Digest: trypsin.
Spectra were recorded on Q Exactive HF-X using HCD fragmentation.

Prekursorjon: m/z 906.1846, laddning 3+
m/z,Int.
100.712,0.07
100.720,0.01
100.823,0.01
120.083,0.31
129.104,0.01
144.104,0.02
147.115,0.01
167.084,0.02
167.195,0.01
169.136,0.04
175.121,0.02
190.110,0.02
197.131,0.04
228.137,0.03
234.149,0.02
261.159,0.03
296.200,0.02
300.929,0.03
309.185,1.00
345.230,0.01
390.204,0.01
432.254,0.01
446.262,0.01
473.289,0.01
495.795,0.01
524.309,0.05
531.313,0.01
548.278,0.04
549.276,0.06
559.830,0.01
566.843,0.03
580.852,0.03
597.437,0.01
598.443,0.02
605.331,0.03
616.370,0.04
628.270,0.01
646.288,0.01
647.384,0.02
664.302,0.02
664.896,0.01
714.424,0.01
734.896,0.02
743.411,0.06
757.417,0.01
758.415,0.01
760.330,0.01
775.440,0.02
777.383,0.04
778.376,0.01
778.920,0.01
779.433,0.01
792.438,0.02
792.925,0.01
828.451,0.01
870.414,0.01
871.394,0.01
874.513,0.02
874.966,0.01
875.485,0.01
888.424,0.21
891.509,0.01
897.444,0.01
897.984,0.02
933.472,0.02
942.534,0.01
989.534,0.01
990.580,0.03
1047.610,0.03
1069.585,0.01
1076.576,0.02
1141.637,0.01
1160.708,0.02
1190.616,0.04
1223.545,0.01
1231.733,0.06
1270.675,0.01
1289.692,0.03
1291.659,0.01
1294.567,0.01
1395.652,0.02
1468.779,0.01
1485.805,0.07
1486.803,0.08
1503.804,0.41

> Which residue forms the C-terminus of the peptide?
Lysine [K].

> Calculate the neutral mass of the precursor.
Result 2715.532 Da; calc: (m/z − 1.00728) × 3.

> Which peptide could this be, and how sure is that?
LKDHQVAVVGIAPVVNSDVQVSNISK
Reliability: secure
Other possibilities: none close

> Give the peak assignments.
y1	147.115
y2	234.149
y6	647.384
y7	775.440
y8	874.513
y9	989.534
y10	1076.576
y11	1190.616
y12	1289.692
y14	1485.805
y14^2+	743.411
y15^2+	778.920
b7	792.438
b8	891.509
b8^2+	446.262
b9	990.580
b9^2+	495.795
b10	1047.610
b10^2+	524.309
b11	1160.708
b11^2+	580.852
b12	1231.733
b12^2+	616.370
b13^2+	664.896
b14^2+	714.424
y1-18	129.104
y7-17	758.415
y14-17	1468.779
y14-17^2+	734.896
y14 13C	1486.803

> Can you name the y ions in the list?
y1, y2, y6, y7, y8, y9, y10, y11, y12, y14 and y15.